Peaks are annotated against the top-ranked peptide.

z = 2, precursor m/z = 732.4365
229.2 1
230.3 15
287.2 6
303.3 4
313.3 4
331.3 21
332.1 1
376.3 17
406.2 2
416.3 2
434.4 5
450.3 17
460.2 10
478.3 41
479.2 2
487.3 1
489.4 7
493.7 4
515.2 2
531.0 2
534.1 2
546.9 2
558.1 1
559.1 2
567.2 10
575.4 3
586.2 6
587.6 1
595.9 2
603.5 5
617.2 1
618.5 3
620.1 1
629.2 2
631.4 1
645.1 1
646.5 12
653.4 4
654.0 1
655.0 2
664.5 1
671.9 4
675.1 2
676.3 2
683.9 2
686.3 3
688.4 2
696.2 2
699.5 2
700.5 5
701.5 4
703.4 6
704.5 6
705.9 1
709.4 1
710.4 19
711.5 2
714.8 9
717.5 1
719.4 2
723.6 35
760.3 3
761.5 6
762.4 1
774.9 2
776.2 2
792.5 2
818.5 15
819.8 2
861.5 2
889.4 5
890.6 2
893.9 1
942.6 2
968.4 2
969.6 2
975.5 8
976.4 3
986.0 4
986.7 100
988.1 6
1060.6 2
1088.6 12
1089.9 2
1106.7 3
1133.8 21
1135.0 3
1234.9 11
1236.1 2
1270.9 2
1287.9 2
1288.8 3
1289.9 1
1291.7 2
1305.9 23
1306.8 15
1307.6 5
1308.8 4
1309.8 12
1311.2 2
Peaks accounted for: a1 (303.3); b1 (331.3); y1 (376.3); a2 (450.3); b2-18 (460.2); b2 (478.3); b2 iso1 (479.2); y2 (489.4); y9^2+ (567.2); b3 (575.4); y3 (603.5); a4 (618.5); b4 (646.5); b5 (703.4); y4 (704.5); p-18^2+ (723.6); y5 (761.5); y5 iso1 (762.4); y6 (818.5); b7 (861.5); b8 (975.5); b8 iso1 (976.4); y8 (986.7); a9 (1060.6); b9 (1088.6); y9 (1133.8)
Sequence: (+229.16)-TFPAGGTNIK(+229.16) (near certain)
Monoisotopic mass: 1462.8550 Da
Precursor mass error: +2.4 ppm
Share of listed intensity explained: 59%
Cleavages seen: 9 of 9
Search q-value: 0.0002
Protein match: GTP-binding protein YPTM1 (PAPYR_11336, A0ABQ8U6T4)
Precursor neutral mass: 1462.858 Da

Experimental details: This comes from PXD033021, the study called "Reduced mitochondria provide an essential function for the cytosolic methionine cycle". Organism(s): Paratrimastix pyriformis. Experimental condition: material: cells; tmt channels: differential centrifugation subcellular fractions (LOPIT). Proteins were proteolysed with trypsin. The spectra come from Orbitrap Fusion, and fragmentation was by CID. Fragment m/z values are accurate only to about 0.5.